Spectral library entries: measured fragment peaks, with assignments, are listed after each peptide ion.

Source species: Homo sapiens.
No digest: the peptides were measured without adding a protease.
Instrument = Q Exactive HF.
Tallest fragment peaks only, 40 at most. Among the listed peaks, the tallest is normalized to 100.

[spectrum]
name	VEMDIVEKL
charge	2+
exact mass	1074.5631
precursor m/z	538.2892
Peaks
1) 83.6820 -> I=17
2) 83.6950 -> I=50
3) 86.0970 -> I=36 <imm(L/I)>
4) 87.5440 -> I=6
5) 102.0560 -> I=9 <imm(E)>
6) 104.0540 -> I=11 <imm(M)>
7) 105.1770 -> I=8
8) 107.0350 -> I=6
9) 119.6690 -> I=7
10) 129.1030 -> I=37
11) 130.7470 -> I=10
12) 130.7620 -> I=13
13) 130.7700 -> I=17
14) 130.7760 -> I=25
15) 130.7870 -> I=14
16) 130.7970 -> I=9
17) 132.1020 -> I=10 <y1>
18) 174.7100 -> I=6
19) 196.8930 -> I=7
20) 198.0780 -> I=8
21) 201.1240 -> I=100 <a2>
22) 209.1000 -> I=22
23) 214.3370 -> I=7
24) 229.1190 -> I=90 <b2>
25) 232.4870 -> I=7
26) 240.1350 -> I=19
27) 247.0760 -> I=8 <internal MD>
28) 260.1980 -> I=24 <y2>
29) 328.1880 -> I=9 <internal DIV>
30) 360.1600 -> I=13 <b3>
31) 371.2290 -> I=11 <y3-18>
32) 389.2390 -> I=18 <y3>
33) 488.3090 -> I=20 <y4>
34) 523.1030 -> I=18
35) 601.3940 -> I=13 <y5>
36) 652.0860 -> I=9
37) 717.4210 -> I=12
38) 847.4580 -> I=69 <y7>
39) 856.5270 -> I=10
40) 976.4970 -> I=13 <y8>
Certainty: confident